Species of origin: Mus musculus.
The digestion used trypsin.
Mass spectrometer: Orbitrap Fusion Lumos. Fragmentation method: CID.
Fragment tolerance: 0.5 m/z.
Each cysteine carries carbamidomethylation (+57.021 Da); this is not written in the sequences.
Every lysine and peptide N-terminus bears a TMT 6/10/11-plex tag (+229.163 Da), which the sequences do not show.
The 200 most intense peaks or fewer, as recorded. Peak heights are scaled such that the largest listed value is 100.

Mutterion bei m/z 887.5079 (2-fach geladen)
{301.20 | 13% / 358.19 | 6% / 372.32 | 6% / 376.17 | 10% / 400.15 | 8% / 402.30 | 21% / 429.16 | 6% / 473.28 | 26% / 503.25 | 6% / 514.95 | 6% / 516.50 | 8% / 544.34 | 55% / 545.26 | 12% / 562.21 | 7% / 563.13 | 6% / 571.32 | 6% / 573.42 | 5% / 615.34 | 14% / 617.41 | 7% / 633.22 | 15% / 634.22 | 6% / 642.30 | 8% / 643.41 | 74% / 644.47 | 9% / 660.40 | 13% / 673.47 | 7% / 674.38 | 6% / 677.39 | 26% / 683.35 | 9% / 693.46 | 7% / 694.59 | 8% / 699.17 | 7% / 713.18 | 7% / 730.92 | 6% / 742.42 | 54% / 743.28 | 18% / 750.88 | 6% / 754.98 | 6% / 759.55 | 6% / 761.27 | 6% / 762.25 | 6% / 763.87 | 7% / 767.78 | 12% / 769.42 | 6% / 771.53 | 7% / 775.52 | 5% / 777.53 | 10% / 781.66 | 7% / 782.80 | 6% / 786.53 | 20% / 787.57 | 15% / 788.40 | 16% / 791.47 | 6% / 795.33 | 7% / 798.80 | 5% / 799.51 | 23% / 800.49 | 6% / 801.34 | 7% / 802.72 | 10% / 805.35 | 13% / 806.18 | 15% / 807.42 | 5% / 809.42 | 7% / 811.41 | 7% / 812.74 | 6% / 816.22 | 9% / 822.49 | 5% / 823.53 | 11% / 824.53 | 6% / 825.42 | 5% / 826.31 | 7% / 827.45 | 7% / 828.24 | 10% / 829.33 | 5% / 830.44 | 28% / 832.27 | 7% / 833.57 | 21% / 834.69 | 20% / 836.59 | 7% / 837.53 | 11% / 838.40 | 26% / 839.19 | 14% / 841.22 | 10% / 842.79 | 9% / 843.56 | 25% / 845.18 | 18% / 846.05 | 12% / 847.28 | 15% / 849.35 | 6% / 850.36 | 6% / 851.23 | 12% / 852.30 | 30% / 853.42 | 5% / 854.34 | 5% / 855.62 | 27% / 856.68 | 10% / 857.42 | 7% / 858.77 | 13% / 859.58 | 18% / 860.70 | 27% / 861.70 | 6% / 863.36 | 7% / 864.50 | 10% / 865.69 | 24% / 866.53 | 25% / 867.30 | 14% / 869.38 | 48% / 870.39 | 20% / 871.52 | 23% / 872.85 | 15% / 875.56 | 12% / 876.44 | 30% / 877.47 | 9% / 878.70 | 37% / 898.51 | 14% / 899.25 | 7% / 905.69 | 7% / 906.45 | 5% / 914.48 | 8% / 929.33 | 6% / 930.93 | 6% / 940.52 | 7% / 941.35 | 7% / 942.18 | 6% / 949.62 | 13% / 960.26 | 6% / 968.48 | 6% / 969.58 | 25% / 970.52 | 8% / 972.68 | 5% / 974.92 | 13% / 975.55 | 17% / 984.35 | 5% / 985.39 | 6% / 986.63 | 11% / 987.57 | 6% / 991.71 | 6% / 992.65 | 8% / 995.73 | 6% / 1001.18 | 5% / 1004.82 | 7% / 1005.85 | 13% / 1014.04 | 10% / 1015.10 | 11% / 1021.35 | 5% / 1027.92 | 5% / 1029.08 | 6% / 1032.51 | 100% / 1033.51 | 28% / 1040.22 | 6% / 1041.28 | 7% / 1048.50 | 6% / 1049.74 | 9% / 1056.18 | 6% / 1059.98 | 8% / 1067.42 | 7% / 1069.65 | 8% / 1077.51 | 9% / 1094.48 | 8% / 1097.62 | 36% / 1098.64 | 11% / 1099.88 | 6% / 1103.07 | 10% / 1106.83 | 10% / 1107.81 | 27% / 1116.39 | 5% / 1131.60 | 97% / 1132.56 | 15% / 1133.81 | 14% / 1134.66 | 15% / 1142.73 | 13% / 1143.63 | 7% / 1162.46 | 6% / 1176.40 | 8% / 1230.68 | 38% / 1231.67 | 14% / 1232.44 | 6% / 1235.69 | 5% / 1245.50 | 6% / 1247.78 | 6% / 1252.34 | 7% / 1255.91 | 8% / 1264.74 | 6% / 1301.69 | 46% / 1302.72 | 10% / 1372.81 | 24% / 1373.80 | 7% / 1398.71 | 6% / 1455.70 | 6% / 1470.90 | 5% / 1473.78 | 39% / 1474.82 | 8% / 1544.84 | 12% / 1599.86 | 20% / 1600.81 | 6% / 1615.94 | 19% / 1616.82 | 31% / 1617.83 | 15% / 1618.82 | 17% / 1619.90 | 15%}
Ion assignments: 677.39 (y5), 805.35 (y6 +Q), 876.44 (y7 +A), 975.55 (y8 +V), 1032.51 (y9 +G), 1131.60 (y10 +V), 1230.68 (y11 +V), 1301.69 (y12 +A), 1372.81 (y13 +A), 1473.78 (y14 +T), 301.20 (b1 +A), 402.30 (b2 +T), 473.28 (b3 +A), 544.34 (b4 +A), 643.41 (b5 +V), 742.42 (b6 +V), 799.51 (b7 +G), 898.51 (b8 +V), 969.58 (b9 +A), 1097.62 (b10 +Q), 1470.90 (b13 +PYL), 1599.86 (b14 +E), 788.40 (y6-17), 1069.65 (a10), 878.70 (precursor-18^2), 545.26 (b4 isotope), 644.47 (b5 isotope), 743.28 (b6 isotope), 800.49 (b7 isotope), 877.47 (y7 isotope), 970.52 (b9 isotope), 1033.51 (y9 isotope), 1098.64 (b10 isotope), 1132.56 (y10 isotope), 1231.67 (y11 isotope), 1302.72 (y12 isotope), 1373.80 (y13 isotope), 1474.82 (y14 isotope), 1600.81 (b14 isotope)
Call: ATAAVVGVAQPYLER
Probability: 99%
Bond coverage: 12 of 14 | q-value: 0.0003 | From protein: Cartilage intermediate layer protein 2 (Cilp2, D3Z7H8) | Protein positions: 833-847 | Species: Mus musculus | Stretches of unproven order: P11-L13